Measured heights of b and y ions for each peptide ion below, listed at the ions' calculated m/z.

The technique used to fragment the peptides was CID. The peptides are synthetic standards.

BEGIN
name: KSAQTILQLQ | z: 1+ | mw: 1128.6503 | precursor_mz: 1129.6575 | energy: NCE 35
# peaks
- 415.230 | 1 "b4"
- 501.303 | 2 "y4"
- 516.278 | 2 "b5"
- 614.387 | 2 "y5"
- 629.362 | 18 "b6"
- 715.435 | 1 "y6"
- 742.446 | 27 "b7"
- 870.504 | 36 "b8"
- 914.531 | 1 "y8"
- 983.588 | 100 "b9"
- 1001.563 | 3 "y9"
END

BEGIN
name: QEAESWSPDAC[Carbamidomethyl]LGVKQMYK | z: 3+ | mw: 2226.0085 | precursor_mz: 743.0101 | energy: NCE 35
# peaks
- 258.108 | 2 "b2"
- 310.176 | 2 "y2"
- 329.146 | 1 "b3"
- 398.723 | 3 "y6^2+"
- 427.234 | 4 "y7^2+"
- 441.217 | 14 "y3"
- 458.188 | 4 "b4"
- 483.776 | 2 "y8^2+"
- 545.220 | 2 "b5"
- 563.791 | 9 "y9^2+"
- 569.275 | 5 "y4"
- 599.310 | 23 "y10^2+"
- 656.823 | 5 "y11^2+"
- 697.370 | 17 "y5"
- 705.349 | 59 "y12^2+"
- 731.299 | 71 "b6"
- 748.865 | 10 "y13^2+"
- 796.439 | 3 "y6"
- 818.332 | 3 "b7"
- 841.905 | 60 "y14^2+"
- 853.460 | 15 "y7"
- 885.421 | 100 "y15^2+"
- 915.384 | 7 "b8"
- 949.942 | 17 "y16^2+"
- 959.427 | 1 "b17^2+"
- 966.544 | 5 "y8"
- 985.461 | 53 "y17^2+"
- 1030.411 | 1 "b9"
- 1040.959 | 4 "b18^2+"
- 1049.982 | 3 "y18^2+"
- 1126.575 | 5 "y9"
- 1197.612 | 1 "y10"
END

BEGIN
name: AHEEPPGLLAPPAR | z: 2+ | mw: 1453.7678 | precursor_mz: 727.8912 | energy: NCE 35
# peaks
- 209.103 | 5 "b2"
- 338.146 | 13 "b3"
- 440.262 | 26 "y4"
- 467.188 | 36 "b4"
- 494.801 | 10 "y10^2+"
- 511.299 | 8 "y5"
- 564.241 | 3 "b5"
- 624.383 | 6 "y6"
- 692.373 | 7 "y13^2+"
- 718.315 | 13 "b7"
- 737.467 | 1 "y7"
- 794.488 | 1 "y8"
- 831.400 | 4 "b8"
- 891.541 | 9 "y9"
- 944.484 | 8 "b9"
- 988.594 | 100 "y10"
- 1015.521 | 30 "b10"
- 1117.636 | 19 "y11"
- 1246.679 | 28 "y12"
END

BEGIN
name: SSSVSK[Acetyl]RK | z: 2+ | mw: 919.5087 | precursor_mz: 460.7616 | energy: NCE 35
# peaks
- 147.113 | 12 "y1"
- 175.071 | 10 "b2"
- 262.103 | 7 "b3"
- 280.679 | 8 "y4^2+"
- 303.214 | 6 "y2"
- 309.658 | 1 "b6^2+"
- 330.214 | 14 "y5^2+"
- 361.172 | 5 "b4"
- 373.730 | 100 "y6^2+"
- 387.709 | 7 "b7^2+"
- 417.246 | 36 "y7^2+"
- 448.204 | 8 "b5"
- 473.319 | 13 "y3"
- 560.352 | 81 "y4"
- 618.309 | 10 "b6"
- 659.420 | 29 "y5"
- 746.452 | 25 "y6"
- 774.410 | 25 "b7"
END

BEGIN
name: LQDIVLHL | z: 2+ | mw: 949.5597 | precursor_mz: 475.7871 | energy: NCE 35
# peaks
- 242.150 | 35 "b2"
- 269.161 | 9 "y2"
- 357.177 | 13 "b3"
- 382.245 | 9 "y3"
- 410.240 | 19 "b7^2+"
- 419.245 | 13 "y7^2+"
- 481.313 | 7 "y4"
- 569.329 | 3 "b5"
- 594.397 | 13 "y5"
- 682.413 | 2 "b6"
- 709.424 | 100 "y6"
- 819.472 | 2 "b7"
- 837.483 | 4 "y7"
END

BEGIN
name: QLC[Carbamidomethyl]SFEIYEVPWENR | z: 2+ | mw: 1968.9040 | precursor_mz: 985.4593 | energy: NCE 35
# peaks
- 418.204 | 1 "y3"
- 604.284 | 1 "y4"
- 636.281 | 1 "b5"
- 701.337 | 100 "y5"
- 765.324 | 3 "b6"
- 800.405 | 18 "y6"
- 864.888 | 2 "y13^2+"
- 878.408 | 8 "b7"
- 921.430 | 3 "y14^2+"
- 929.448 | 14 "y7"
- 1041.471 | 3 "b8"
- 1092.511 | 23 "y8"
- 1170.514 | 9 "b9"
- 1205.595 | 8 "y9"
- 1269.582 | 35 "b10"
- 1334.638 | 7 "y10"
- 1481.706 | 2 "y11"
- 1568.738 | 1 "y12"
- 1728.769 | 2 "y13"
END